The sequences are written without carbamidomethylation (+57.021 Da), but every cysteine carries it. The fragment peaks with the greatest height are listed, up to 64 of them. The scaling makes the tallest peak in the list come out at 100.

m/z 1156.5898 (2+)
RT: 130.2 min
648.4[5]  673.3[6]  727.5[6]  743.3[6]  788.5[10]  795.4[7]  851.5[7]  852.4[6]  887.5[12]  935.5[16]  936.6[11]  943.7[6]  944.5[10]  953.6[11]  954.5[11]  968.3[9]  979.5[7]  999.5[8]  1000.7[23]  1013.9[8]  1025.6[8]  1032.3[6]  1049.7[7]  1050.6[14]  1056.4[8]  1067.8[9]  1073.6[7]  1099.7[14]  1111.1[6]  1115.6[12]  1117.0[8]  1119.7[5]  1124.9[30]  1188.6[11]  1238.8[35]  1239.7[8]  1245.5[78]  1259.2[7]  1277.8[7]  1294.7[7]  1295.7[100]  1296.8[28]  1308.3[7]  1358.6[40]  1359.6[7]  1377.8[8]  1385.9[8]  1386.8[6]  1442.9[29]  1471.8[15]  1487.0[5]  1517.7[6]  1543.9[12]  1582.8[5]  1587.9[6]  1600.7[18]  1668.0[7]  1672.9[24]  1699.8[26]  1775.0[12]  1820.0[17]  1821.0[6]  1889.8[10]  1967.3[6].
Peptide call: NTVAQVVEILGDEYTAADYLK (almost certain)
Modified residues: none
Formula: C103H162N24O36
Monoisotopic mass: 2311.1584 Da
Mass error: +2.9 ppm
Bonds covered: 12 of 20
Precursor neutral mass: 2311.165 Da
Residues whose order the peaks leave open: T2-V3, A4-V6, Y14-A17, Y19-K21
Assigned peaks:
944.5 y8
1073.6 y9
1188.6 y10
1245.5 y11
1358.6 y12
1471.8 y13
1600.7 y14
1699.8 y15
999.5 y18++
1099.7 y20++
954.5 b9
1775.0 b17
1889.8 b18
1056.4 y9-NH3
727.5 y13-H2O++
1582.8 y14-H2O
1050.6 b10-NH3
1359.6 y12 iso1

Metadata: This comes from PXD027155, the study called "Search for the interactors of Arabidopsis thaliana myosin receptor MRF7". Sample organism: Arabidopsis thaliana. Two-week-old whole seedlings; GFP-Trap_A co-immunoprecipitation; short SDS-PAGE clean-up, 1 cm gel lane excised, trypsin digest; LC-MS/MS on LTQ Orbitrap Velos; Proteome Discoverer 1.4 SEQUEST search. Conditions of this sample: strain: Col-0; material: whole seedlings; genotype: wild type; treatment: GFP-Trap pull-down; time: 2 weeks; medium: half-strength MS agar; extract: GFP-Trap co-immunoprecipitate, in-gel trypsin digest. The peptides come from proteins digested with trypsin. Setup: LTQ Orbitrap Velos, CID. Fragments were measured at unit resolution, so match them within 0.5 m/z.